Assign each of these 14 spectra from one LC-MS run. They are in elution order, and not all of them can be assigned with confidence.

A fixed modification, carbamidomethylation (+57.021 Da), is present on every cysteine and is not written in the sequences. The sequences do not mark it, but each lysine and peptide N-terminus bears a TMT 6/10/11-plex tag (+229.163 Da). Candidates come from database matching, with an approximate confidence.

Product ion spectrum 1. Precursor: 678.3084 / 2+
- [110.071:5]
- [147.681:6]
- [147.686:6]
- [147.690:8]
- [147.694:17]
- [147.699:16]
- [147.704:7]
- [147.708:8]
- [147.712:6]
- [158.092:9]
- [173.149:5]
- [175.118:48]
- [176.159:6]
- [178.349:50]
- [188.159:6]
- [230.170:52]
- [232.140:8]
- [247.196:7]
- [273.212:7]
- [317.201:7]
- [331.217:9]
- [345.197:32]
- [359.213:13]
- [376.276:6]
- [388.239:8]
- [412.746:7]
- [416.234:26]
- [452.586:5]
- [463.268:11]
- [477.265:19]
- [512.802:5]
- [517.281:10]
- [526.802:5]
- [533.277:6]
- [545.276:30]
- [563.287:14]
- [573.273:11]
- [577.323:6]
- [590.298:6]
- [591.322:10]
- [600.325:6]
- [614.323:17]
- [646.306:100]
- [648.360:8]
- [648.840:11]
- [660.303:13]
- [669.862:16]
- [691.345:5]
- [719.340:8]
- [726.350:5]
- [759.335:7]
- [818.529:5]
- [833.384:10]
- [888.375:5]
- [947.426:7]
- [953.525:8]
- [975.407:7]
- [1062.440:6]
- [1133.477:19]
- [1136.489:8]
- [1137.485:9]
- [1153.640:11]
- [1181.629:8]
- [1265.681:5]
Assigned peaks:
175.118 → y1 +R
317.201 → b1 +S
533.277 → b3 +SE
590.298 → b4 +G
719.340 → b5 +E
833.384 → b7 +GG
947.426 → b8 +N
158.092 → y1-NH3
573.273 → y6-CH4SO
759.335 → y8-CH4SO
888.375 → y9-CH4SO
975.407 → y10-CH4SO
691.345 → a5
646.306 → precursor-CH4SO++
230.170 → cleaved tag
First choice: SSEGEGGNSM[Oxidation]R 0.90
Monoisotopic mass: 1354.5986 Da
Error: +2.7 ppm
Cleavages seen: 7 of 10

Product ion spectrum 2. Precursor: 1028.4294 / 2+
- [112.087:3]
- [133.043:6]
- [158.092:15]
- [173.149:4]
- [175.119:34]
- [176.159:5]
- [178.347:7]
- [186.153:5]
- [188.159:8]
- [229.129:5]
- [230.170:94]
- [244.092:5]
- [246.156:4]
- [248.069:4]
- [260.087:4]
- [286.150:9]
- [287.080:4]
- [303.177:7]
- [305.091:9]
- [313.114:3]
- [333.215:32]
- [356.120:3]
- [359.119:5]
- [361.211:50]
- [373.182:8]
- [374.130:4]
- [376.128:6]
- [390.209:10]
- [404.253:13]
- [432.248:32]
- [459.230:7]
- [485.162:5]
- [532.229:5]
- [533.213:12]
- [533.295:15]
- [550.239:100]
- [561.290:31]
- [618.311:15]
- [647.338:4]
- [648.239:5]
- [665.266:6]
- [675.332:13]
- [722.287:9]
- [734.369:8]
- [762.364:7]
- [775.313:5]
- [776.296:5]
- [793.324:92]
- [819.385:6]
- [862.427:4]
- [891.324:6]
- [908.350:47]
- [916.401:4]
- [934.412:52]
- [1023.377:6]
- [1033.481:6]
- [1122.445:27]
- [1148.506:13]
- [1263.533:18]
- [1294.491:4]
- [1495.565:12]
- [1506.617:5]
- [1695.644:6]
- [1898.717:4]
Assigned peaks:
175.119 → y1 +R
246.156 → y2 +A
303.177 → y3 +G
390.209 → y4 +S
550.239 → y5 +C
665.266 → y6 +D
722.287 → y7 +G
793.324 → y8 +A
908.350 → y9 +D
1023.377 → y10 +D
1122.445 → y11 +V
1294.491 → y13 +GD
1495.565 → y16 +GGS
1695.644 → y18 +AE
361.211 → b1 +M
432.248 → b2 +A
561.290 → b3 +E
618.311 → b4 +G
675.332 → b5 +G
762.364 → b6 +S
819.385 → b7 +G
934.412 → b8 +D
1033.481 → b9 +V
1148.506 → b10 +D
1263.533 → b11 +D
1506.617 → b14 +AGD
158.092 → y1-NH3
229.129 → y2-NH3
286.150 → y3-NH3
373.182 → y4-NH3
532.229 → y5-H2O
533.213 → y5-NH3
648.239 → y6-NH3
775.313 → y8-H2O
776.296 → y8-NH3
891.324 → y9-NH3
916.401 → b8-H2O
333.215 → a1
404.253 → a2
533.295 → a3
647.338 → a5
734.369 → a6
244.092 → int. EGG
248.069 → int. CS
260.087 → int. SGD
287.080 → int. CSG-H2O
305.091 → int. CSG
359.119 → int. DDAG
376.128 → int. CSGA
112.087 → Imm-R-NH3
133.043 → Imm-C(cam)
230.170 → cleaved tag
First choice: MAEGGSGDVDDAGDCSGAR 0.99
Monoisotopic mass: 2054.8472 Da
Error: -1.5 ppm
Cleavages seen: 18 of 18

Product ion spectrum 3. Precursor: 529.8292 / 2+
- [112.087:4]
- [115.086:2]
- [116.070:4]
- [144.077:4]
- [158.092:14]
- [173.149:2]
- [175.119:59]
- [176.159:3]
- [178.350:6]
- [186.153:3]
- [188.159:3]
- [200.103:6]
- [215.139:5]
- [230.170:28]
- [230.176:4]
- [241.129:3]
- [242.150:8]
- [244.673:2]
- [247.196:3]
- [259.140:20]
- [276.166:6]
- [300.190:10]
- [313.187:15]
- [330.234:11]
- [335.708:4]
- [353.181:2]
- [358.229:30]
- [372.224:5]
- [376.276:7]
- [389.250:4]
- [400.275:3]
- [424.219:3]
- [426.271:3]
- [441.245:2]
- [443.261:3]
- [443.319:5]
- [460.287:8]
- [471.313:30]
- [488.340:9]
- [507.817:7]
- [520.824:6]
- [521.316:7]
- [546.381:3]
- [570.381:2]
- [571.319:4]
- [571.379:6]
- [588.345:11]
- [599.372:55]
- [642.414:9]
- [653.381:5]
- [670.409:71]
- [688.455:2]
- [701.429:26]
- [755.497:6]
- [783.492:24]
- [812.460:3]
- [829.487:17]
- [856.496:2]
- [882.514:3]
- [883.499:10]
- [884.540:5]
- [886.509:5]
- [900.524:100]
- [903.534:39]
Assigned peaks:
175.119 → y1 +R
276.166 → y2 +T
389.250 → y3 +L
460.287 → y4 +A
588.345 → y5 +Q
701.429 → y6 +L
358.229 → b1 +Q
471.313 → b2 +L
599.372 → b3 +Q
670.409 → b4 +A
783.492 → b5 +L
884.540 → b6 +T
158.092 → y1-NH3
259.140 → y2-NH3
372.224 → y3-NH3
443.261 → y4-NH3
571.319 → y5-NH3
653.381 → b4-NH3
330.234 → a1
443.319 → a2
571.379 → a3
642.414 → a4
755.497 → a5
520.824 → precursor-H2O++
521.316 → precursor-NH3++
200.103 → int. QA
215.139 → int. LT
242.150 → int. LQ
313.187 → int. LQA
426.271 → int. LQAL
112.087 → Imm-R-NH3
230.170 → cleaved tag
First choice: QLQALTR 0.99
Monoisotopic mass: 1057.6447 Da
Error: -0.8 ppm
Cleavages seen: 6 of 6

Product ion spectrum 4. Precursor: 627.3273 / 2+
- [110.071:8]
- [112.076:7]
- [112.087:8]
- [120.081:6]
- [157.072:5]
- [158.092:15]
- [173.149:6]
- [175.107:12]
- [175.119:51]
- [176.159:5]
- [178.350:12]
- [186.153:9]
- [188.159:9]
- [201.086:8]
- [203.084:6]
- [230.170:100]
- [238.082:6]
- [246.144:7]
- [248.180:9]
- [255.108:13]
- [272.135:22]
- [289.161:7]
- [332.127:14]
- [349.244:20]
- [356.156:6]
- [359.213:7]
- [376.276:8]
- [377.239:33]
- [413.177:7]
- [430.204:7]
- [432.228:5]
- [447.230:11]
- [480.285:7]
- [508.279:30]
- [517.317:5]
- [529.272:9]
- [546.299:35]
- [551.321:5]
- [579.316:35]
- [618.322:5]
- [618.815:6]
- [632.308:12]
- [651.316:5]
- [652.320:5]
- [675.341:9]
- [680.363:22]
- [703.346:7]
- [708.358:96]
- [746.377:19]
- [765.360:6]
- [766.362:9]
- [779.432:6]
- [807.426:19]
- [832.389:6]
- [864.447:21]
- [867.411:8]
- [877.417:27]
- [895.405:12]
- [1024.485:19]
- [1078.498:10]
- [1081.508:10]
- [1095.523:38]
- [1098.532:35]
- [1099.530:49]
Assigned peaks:
175.119 → y1 +R
289.161 → y2 +N
447.230 → y4 +GT
546.299 → y5 +V
675.341 → y6 +E
746.377 → y7 +A
877.417 → y8 +M
377.239 → b1 +F
508.279 → b2 +M
579.316 → b3 +A
708.358 → b4 +E
807.426 → b5 +V
864.447 → b6 +G
158.092 → y1-NH3
272.135 → y2-NH3
430.204 → y4-NH3
529.272 → y5-NH3
349.244 → a1
480.285 → a2
551.321 → a3
680.363 → a4
779.432 → a5
618.322 → precursor-H2O++
618.815 → precursor-NH3++
201.086 → int. AE
203.084 → int. MA
332.127 → int. MAE
112.087 → Imm-R-NH3
120.081 → Imm-F
230.170 → cleaved tag
First choice: FMAEVGTNR 0.99
Monoisotopic mass: 1252.6437 Da
Error: -2.9 ppm
Cleavages seen: 8 of 8

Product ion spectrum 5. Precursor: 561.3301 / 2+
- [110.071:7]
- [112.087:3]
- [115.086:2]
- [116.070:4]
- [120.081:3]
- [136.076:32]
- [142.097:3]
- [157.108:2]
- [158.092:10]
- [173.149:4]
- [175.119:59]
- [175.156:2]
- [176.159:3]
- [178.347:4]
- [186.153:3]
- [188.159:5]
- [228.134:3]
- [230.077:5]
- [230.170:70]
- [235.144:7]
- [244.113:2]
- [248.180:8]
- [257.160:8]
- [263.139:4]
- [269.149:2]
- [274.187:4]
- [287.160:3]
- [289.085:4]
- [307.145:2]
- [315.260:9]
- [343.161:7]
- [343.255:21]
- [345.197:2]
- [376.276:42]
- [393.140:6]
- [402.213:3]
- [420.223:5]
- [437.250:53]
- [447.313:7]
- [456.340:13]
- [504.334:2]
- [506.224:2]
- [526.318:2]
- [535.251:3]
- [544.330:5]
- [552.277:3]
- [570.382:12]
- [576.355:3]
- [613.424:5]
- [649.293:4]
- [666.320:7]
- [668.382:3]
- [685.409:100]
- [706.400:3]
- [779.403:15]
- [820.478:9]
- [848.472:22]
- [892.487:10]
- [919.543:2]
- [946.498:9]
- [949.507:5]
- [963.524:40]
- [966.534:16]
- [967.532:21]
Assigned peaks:
175.119 → y1 +R
274.187 → y2 +V
437.250 → y3 +Y
552.277 → y4 +D
666.320 → y5 +N
779.403 → y6 +I
343.255 → b1 +L
456.340 → b2 +I
570.382 → b3 +N
685.409 → b4 +D
848.472 → b5 +Y
157.108 → y1-H2O
158.092 → y1-NH3
257.160 → y2-NH3
420.223 → y3-NH3
535.251 → y4-NH3
649.293 → y5-NH3
668.382 → b4-NH3
315.260 → a1
820.478 → a5
228.134 → int. IN
230.077 → int. ND
235.144 → int. YV-CO
263.139 → int. YV
343.161 → int. IND
393.140 → int. NDY
506.224 → int. INDY
112.087 → Imm-R-NH3
136.076 → Imm-Y
230.170 → cleaved tag
First choice: LINDYVR 0.99
Monoisotopic mass: 1120.6443 Da
Error: +1.2 ppm
Cleavages seen: 6 of 6

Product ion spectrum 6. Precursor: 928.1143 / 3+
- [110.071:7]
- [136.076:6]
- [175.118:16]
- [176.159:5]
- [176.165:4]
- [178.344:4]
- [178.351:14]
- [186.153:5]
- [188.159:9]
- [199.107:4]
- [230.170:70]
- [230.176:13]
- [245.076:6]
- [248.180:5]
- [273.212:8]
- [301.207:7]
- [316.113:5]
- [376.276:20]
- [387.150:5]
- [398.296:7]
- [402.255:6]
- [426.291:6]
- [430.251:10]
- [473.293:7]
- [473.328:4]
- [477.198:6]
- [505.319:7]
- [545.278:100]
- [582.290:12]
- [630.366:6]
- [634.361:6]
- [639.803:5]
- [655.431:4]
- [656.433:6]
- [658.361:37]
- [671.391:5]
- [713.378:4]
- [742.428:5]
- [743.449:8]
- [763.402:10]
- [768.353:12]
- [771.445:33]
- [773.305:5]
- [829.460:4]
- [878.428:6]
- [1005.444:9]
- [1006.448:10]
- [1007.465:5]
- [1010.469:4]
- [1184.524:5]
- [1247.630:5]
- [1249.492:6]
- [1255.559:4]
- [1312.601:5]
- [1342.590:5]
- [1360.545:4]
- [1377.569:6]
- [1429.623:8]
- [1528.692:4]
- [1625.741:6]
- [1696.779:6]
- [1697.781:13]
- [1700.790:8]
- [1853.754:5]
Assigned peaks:
376.276 → y1 +K
505.319 → y2 +E
634.361 → y3 +E
763.402 → y4 +E
878.428 → y5 +D
1007.465 → y6 +E
582.290 → y7++ +R
639.803 → y8++ +D
768.353 → y10++ +QE
1006.448 → y14++
301.207 → b1 +A
430.251 → b2 +E
545.278 → b3 +D
658.361 → b4 +I
771.445 → b5 +L
1247.630 → b9
1010.469 → b15++
273.212 → a1
402.255 → a2
630.366 → a4
743.449 → a5
199.107 → int. PT
245.076 → int. ED
477.198 → int. PTYD
136.076 → Imm-Y
230.170 → cleaved tag
First choice: AEDILPTYDQEDREDEEEK 0.99
Monoisotopic mass: 2781.3234 Da
Error: -0.8 ppm
Cleavages seen: 14 of 18

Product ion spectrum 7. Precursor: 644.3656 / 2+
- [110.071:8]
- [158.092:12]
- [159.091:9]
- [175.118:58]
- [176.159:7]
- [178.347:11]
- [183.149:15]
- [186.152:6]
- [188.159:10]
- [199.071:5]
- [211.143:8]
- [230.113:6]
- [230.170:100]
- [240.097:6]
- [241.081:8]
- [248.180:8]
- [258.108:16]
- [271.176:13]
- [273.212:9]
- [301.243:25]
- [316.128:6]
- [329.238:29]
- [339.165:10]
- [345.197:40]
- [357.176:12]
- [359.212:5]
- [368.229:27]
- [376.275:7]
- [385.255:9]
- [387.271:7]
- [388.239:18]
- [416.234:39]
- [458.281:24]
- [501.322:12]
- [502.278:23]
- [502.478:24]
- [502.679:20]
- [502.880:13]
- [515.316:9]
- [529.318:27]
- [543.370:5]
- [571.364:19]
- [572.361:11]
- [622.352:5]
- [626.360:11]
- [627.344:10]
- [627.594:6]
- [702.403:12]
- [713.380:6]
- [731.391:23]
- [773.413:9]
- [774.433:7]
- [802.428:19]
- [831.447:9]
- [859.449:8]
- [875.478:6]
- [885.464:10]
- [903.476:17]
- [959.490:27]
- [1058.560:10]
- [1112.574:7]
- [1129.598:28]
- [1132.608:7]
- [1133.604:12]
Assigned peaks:
175.118 → y1 +R
385.255 → y3 +PL
773.413 → y7
959.490 → y8 +W
329.238 → b1 +V
515.316 → b2 +W
731.391 → b4 +ES
802.428 → b5 +A
903.476 → b6 +T
158.092 → y1-NH3
271.176 → y2-NH3
368.229 → y3-NH3
627.344 → y6-NH3
713.380 → b4-H2O
885.464 → b6-H2O
301.243 → a1
774.433 → a5
875.478 → a6
357.176 → int. SATP
159.091 → Imm-W
230.170 → cleaved tag
First choice: VWESATPLR 0.99
Monoisotopic mass: 1286.7186 Da
Error: -1.5 ppm
Cleavages seen: 6 of 8

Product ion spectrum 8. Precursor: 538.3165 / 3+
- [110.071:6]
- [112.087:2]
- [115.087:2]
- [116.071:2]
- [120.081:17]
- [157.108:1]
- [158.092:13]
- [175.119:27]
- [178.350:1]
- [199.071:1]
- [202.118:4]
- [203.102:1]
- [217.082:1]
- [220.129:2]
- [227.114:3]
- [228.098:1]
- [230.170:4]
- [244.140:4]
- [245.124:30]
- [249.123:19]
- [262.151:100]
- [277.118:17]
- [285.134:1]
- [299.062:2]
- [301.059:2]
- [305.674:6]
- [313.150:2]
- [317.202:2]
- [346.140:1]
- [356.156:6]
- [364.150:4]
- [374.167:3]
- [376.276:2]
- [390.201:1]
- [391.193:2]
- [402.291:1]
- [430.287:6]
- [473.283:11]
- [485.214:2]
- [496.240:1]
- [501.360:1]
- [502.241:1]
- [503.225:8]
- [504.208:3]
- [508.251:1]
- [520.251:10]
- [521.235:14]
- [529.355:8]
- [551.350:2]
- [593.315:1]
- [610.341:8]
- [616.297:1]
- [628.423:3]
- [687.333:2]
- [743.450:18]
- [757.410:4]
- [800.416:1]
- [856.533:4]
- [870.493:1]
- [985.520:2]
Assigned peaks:
175.119 → y1 +R
473.283 → y4 +GQL
610.341 → y5 +H
305.674 → y5++
757.410 → y6 +F
870.493 → y7 +L
985.520 → y8 +D
317.202 → b1 +S
430.287 → b2 +I
529.355 → b3 +V
628.423 → b4 +V
743.450 → b5 +D
856.533 → b6 +L
157.108 → y1-H2O
158.092 → y1-NH3
593.315 → y5-NH3
402.291 → a2
501.360 → a3
110.071 → Imm-H
112.087 → Imm-R-NH3
120.081 → Imm-F
230.170 → cleaved tag
First choice: SIVVDLFHGQLR 0.99
Monoisotopic mass: 1611.9300 Da
Error: -1.4 ppm
Cleavages seen: 9 of 11

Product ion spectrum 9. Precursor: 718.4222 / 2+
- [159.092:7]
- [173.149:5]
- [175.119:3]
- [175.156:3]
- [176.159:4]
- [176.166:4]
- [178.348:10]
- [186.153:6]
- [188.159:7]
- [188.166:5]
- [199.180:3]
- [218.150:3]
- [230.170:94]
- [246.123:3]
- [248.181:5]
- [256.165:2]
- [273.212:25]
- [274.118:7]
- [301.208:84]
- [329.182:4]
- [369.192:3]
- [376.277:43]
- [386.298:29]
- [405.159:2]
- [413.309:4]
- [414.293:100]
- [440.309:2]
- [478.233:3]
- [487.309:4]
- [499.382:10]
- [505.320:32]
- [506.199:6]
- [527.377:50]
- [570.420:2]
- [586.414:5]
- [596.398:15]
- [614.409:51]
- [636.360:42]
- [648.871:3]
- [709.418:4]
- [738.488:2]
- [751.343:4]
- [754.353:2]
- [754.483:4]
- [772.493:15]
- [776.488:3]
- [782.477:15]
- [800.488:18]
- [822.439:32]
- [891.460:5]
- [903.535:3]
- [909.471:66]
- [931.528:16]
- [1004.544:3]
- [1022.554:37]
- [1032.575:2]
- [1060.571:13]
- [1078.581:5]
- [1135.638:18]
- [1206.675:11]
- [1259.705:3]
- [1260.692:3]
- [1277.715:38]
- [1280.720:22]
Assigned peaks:
376.277 → y1 +K
505.320 → y2 +E
636.360 → y3 +M
822.439 → y4 +W
909.471 → y5 +S
1022.554 → y6 +I
1135.638 → y7 +I
301.208 → b1 +A
414.293 → b2 +I
527.377 → b3 +I
614.409 → b4 +S
800.488 → b5 +W
931.528 → b6 +M
1060.571 → b7 +E
487.309 → y2-H2O
891.460 → y5-H2O
1004.544 → y6-H2O
596.398 → b4-H2O
782.477 → b5-H2O
273.212 → a1
386.298 → a2
499.382 → a3
586.414 → a4
772.493 → a5
903.535 → a6
1032.575 → a7
709.418 → precursor-H2O++
246.123 → int. SW-CO
274.118 → int. SW
405.159 → int. SWM
159.092 → Imm-W
230.170 → cleaved tag
First choice: AIISWMEK 0.99
Monoisotopic mass: 1434.8311 Da
Error: -0.8 ppm
Cleavages seen: 7 of 7

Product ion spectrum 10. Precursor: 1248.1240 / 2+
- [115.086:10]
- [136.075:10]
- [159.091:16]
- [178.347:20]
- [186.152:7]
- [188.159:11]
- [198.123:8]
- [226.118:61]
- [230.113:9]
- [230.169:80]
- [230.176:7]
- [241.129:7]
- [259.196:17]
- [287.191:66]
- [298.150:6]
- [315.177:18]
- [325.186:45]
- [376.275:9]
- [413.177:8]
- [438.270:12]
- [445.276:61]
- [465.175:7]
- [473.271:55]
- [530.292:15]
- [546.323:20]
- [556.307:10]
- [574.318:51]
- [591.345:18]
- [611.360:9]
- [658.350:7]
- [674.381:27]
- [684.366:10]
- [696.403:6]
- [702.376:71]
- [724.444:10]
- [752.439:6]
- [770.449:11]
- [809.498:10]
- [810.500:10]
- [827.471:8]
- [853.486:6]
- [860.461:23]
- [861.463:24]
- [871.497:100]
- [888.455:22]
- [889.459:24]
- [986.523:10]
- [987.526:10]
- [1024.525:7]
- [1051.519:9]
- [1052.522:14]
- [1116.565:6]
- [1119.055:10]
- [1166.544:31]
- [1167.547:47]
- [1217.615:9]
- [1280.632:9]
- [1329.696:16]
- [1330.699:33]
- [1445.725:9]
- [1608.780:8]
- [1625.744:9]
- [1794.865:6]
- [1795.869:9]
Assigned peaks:
871.497 → y8
986.523 → y9 +D
1329.696 → y12 +LTE
287.191 → b1 +G
473.271 → b2 +W
574.318 → b3 +T
702.376 → b4 +Q
888.455 → b5 +W
1051.519 → b6 +Y
1166.544 → b7 +D
696.403 → y6-NH3
853.486 → y8-H2O
556.307 → b3-H2O
684.366 → b4-H2O
259.196 → a1
445.276 → a2
546.323 → a3
674.381 → a4
860.461 → a5
198.123 → int. PQ-CO
226.118 → int. PQ
230.113 → int. TQ
315.177 → int. GTR
325.186 → int. PQV
438.270 → int. PQVI
465.175 → int. WYD
136.075 → Imm-Y
159.091 → Imm-W
230.169 → cleaved tag
861.463 → a5 iso1
889.459 → b5 iso1
987.526 → y9 iso1
First choice: GWTQWYDLTEDGTRPQVIT 0.99
Monoisotopic mass: 2494.2331 Da
Error: +0.1 ppm
Cleavages seen: 9 of 18

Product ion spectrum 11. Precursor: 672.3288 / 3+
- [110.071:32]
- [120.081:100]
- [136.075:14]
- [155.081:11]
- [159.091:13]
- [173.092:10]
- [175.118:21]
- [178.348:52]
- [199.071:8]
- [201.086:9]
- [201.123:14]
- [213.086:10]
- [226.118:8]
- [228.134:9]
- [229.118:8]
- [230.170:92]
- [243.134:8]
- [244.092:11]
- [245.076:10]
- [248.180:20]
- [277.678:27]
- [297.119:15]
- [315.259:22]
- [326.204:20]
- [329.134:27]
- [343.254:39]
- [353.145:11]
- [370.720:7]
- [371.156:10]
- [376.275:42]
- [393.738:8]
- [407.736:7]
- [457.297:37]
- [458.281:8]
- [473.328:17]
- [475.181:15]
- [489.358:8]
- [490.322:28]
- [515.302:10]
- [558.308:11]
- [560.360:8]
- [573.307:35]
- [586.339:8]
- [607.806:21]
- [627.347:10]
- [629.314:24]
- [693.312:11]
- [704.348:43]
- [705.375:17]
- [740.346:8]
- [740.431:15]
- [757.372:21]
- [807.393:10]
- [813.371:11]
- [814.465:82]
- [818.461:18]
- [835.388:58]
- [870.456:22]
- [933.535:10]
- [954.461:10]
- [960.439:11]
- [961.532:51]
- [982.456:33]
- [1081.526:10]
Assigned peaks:
175.118 → y1 +R
693.312 → y5
343.254 → b1 +I
458.281 → b2 +D
573.307 → b3 +D
704.348 → b4 +M
835.388 → b5 +M
982.456 → b6 +F
1081.526 → b7 +V
629.314 → y5-CH4SO
757.372 → y6-CH4SO
870.456 → y7-CH4SO
315.259 → a1
807.393 → a5
954.461 → a6
120.081 → Imm-F
159.091 → Imm-W
230.170 → cleaved tag
First choice: IDDMMFVLQGQWM[Oxidation]R 0.99
Monoisotopic mass: 2013.9678 Da
Error: -1.6 ppm
Cleavages seen: 9 of 13

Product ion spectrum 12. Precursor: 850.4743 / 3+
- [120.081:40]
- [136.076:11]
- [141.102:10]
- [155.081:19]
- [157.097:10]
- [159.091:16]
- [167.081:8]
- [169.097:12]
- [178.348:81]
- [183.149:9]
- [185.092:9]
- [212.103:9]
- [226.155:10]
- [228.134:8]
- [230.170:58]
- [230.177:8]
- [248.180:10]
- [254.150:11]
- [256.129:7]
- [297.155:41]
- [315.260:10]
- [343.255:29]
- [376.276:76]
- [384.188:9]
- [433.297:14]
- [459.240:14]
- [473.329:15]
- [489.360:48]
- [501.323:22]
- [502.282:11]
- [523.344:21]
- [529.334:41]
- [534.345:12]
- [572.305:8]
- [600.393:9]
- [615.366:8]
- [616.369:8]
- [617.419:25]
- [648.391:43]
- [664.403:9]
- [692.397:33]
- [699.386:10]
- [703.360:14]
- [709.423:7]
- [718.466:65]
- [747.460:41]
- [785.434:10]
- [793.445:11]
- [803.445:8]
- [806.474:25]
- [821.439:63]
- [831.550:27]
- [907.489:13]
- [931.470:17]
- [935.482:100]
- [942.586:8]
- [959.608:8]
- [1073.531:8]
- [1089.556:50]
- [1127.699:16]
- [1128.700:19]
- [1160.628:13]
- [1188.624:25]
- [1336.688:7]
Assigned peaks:
376.276 → y1 +K
489.360 → y2 +I
617.419 → y3 +Q
718.466 → y4 +T
831.550 → y5 +L
959.608 → y6 +Q
1127.699 → y8 +PA
343.255 → b1 +L
529.334 → b2 +W
692.397 → b3 +Y
821.439 → b4 +E
935.482 → b5 +N
1089.556 → b7 +PG
1188.624 → b8 +V
600.393 → y3-NH3
942.586 → y6-NH3
315.260 → a1
664.403 → a3
793.445 → a4
907.489 → a5
1160.628 → a8
141.102 → int. PA-CO
155.081 → int. PG
157.097 → int. GV
167.081 → int. SP-H2O
169.097 → int. PA
185.092 → int. SP
212.103 → int. NP
254.150 → int. PGV
256.129 → int. SPA
297.155 → int. PAQ
384.188 → int. SPAQ
120.081 → Imm-F
136.076 → Imm-Y
159.091 → Imm-W
230.170 → cleaved tag
1128.700 → y8 iso1
First choice: LWYENPGVFSPAQLTQIK 0.60; else LWYENPGVFSPAQLTQLK 0.40
The sequence fits with Ile and with Leu.

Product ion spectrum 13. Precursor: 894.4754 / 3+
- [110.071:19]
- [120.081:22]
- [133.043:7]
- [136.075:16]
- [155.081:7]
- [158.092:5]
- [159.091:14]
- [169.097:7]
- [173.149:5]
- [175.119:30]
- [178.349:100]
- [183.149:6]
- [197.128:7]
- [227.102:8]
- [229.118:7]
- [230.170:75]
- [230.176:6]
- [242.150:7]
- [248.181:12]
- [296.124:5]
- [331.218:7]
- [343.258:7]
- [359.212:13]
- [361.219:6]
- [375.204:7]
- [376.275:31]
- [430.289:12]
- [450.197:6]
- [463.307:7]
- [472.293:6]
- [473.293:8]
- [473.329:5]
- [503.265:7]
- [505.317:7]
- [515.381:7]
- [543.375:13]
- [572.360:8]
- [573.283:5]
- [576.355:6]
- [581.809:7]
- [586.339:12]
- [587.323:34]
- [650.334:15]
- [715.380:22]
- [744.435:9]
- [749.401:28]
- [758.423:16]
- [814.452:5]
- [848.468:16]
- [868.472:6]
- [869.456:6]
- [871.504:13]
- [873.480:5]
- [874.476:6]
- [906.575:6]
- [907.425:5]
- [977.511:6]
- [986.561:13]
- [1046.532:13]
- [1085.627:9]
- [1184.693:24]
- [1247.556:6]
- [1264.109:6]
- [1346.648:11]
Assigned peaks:
175.119 → y1 +R
744.435 → y8
873.480 → y9 +E
986.561 → y10 +L
1085.627 → y11 +V
331.218 → b1 +T
473.293 → b3 +AA
572.360 → b4 +V
758.423 → b6 +GE
871.504 → b7 +I
1346.648 → b11
158.092 → y1-NH3
1046.532 → y20-H2O++
110.071 → Imm-H
133.043 → Imm-C(cam)
230.170 → cleaved tag
First choice: TAAVGEICEEGLHVLEGLAASGLR 0.90
Monoisotopic mass: 2680.4057 Da
Error: -0.5 ppm
Cleavages seen: 11 of 23
Likely co-fragmented peptide: DAGIEPGPDTYLALLNAYAEK, 3+, precursor 893.81. Ions: y1 376.275, y2 505.317, y3 576.355, b4 586.339, b5 715.380, b7 869.456

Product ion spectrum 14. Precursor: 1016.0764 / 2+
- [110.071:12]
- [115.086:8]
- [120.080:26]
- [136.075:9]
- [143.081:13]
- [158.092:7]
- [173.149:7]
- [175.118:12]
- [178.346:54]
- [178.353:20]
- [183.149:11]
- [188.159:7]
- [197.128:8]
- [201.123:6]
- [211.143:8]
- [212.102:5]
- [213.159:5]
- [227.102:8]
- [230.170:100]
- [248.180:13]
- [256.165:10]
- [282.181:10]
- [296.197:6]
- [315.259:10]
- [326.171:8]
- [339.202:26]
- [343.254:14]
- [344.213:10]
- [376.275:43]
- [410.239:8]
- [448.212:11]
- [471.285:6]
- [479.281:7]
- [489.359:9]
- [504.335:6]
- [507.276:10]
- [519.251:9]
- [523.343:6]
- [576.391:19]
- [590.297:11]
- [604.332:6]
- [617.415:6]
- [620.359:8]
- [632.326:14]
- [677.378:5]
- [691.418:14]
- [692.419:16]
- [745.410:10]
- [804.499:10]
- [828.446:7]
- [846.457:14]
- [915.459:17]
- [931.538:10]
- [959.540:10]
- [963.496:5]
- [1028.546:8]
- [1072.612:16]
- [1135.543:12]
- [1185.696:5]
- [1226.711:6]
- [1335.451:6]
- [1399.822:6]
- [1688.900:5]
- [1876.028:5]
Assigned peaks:
175.118 → y1 +R
1072.612 → y9
1185.696 → y10 +I
1399.822 → y12 +LT
1688.900 → y14 +CE
343.254 → b1 +L
632.326 → b3 +CE
745.410 → b4 +L
846.457 → b5 +T
959.540 → b6 +I
158.092 → y1-NH3
479.281 → y8-H2O++
691.418 → y12-H2O++
828.446 → b5-H2O
315.259 → a1
604.332 → a3
282.181 → int. PLA
120.080 → Imm-F
230.170 → cleaved tag
First choice: LCELTIPLAIENFLR 0.90
Monoisotopic mass: 2030.1437 Da
Error: -2.7 ppm
Cleavages seen: 6 of 14

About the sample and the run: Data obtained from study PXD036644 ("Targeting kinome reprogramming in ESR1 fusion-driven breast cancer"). Species listed for the study: Homo sapiens and Mus musculus. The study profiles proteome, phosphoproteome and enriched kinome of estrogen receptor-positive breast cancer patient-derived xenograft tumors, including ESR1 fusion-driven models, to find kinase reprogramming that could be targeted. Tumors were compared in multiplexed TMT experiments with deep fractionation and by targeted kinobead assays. The sample: material: patient-derived xenograft tumor; clinical group: ER-positive breast cancer; fraction: 04. Proteolysis: trypsin. How were the spectra acquired? On LTQ Orbitrap, using HCD.